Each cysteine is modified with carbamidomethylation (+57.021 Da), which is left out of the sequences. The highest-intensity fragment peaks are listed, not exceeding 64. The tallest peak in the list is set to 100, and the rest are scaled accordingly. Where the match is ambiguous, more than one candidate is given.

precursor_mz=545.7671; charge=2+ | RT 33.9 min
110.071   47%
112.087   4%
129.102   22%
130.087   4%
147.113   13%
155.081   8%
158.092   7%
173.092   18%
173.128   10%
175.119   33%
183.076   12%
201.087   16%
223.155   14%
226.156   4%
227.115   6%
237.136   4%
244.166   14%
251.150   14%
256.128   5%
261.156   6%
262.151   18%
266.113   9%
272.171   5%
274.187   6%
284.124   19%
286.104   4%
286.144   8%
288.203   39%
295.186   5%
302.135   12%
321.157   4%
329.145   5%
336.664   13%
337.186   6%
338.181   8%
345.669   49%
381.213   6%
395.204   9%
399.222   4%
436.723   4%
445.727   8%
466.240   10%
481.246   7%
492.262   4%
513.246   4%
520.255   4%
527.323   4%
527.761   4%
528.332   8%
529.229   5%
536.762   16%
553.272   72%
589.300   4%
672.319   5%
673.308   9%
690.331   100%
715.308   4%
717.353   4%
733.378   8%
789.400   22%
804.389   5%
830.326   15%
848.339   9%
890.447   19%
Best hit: EATVHSQYR (prob. 0.99)
Modified residues: none
Chemical formula: C46H71N15O16
Calculated mass: 1089.5203 Da
Precursor mass error: -0.6 ppm
Matched intensity: 63%
Bond coverage: 8 of 8
Protein: Processing of 1, ribonuclease P/MRP family, (S. cerevisiae) (Pop1, Q8K205)
Taxon: Mus musculus
Observed mass: 1089.520 Da
Order taken from the database: none
Identified fragments: 110.071 (imm. H); 112.087 (imm. R-NH3); 158.092 (y(1)-NH3); 173.092 (a(2)); 175.119 (y(1)); 183.076 (b(2)-H2O); 201.087 (b(2)); 237.136 (int. VH); 284.124 (b(3)-H2O); 302.135 (b(3)); 321.157 (y(2)-NH3); 336.664 (y(5)-H2O²⁺); 338.181 (y(2)); 345.669 (y(5)²⁺); 395.204 (y(6)²⁺); 436.723 (y(7)-H2O²⁺); 445.727 (y(7)²⁺); 466.240 (y(3)); 481.246 (y(8)²⁺); 520.255 (b(5)-H2O); 536.762 (parent-H2O²⁺); 553.272 (y(4)); 672.319 (y(5)-H2O); 673.308 (y(5)-NH3); 690.331 (y(5)); 789.400 (y(6)); 890.447 (y(7))

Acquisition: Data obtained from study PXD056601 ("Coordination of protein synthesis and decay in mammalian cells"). Sample from Mus musculus. Proteins were digested with trypsin. Which instrument and fragmentation? Orbitrap Exploris 480 and HCD.